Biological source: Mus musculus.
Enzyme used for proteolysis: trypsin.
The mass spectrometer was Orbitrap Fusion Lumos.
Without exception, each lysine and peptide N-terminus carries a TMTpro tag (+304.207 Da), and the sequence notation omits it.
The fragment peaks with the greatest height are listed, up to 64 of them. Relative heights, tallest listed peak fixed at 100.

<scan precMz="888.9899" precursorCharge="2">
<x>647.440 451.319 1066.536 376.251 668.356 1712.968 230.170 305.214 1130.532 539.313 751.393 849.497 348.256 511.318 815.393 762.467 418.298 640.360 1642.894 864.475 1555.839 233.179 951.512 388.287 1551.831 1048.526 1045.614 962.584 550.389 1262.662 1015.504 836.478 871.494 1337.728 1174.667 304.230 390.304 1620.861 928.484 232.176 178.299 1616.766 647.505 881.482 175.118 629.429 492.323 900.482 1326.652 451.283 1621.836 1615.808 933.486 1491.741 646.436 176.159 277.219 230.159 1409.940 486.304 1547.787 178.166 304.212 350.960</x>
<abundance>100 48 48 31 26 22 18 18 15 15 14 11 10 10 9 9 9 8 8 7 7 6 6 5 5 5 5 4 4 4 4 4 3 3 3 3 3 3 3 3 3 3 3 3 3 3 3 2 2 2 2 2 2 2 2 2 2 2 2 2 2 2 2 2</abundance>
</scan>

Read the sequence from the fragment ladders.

Precursor: m/z 888.9899; charge: 2+; neutral mass: 1775.965 Da.

y ions, from the C-terminus, starting at water plus a proton (19.018):
y1 451.319: +432.301 = K(+304.21)
y2 550.389: +99.070 = V
y3 647.440: +97.051 = P
y4 762.467: +115.027 = D
y5 849.497: +87.030 = S
y6 962.584: +113.087 = L/I
Taking the last y ion from MH+ leaves 814.39 = an open gap

The b series is read from the N-terminus and starts from a proton (1.007):
b1 376.251: +375.244 = A with the terminal +304.21
b2 539.313: +163.062 = Y
b3 668.356: +129.043 = E
b4 815.393: +147.037 = M(+15.99)
b5 928.484: +113.091 = L/I
b6 1015.504: +87.020 = S
b7 1130.532: +115.028 = D
b9 1326.652: +196.120 = a gap, perhaps P + V
From the final b ion to the full peptide (MH+, water subtracted): 432.31 = K(+304.21)

Assigned peptide AYEM[+15.9949]LSDPVK, theoretical mass 1775.962 Da. The steps do not tell L from I, so the letters chosen there are not shown by the ladders.

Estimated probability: 0.99
Peak identities: 305.214 [tag ion]; 348.256 [a1]; 376.251 [b1]; 451.319 [y1]; 511.318 [a2]; 539.313 [b2]; 550.389 [y2]; 629.429 [y3-H2O]; 640.360 [a3]; 647.440 [y3]; 668.356 [b3]; 751.393 [b4-CH4SO]; 762.467 [y4]; 815.393 [b4]; 849.497 [y5]; 864.475 [b5-CH4SO]; 900.482 [a5]; 928.484 [b5]; 951.512 [b6-CH4SO]; 962.584 [y6]; 1015.504 [b6]; 1045.614 [y7-CH4SO]; 1066.536 [b7-CH4SO]; 1130.532 [b7]; 1174.667 [y8-CH4SO]; 1262.662 [b9-CH4SO]; 1326.652 [b9]; 1337.728 [y9-CH4SO]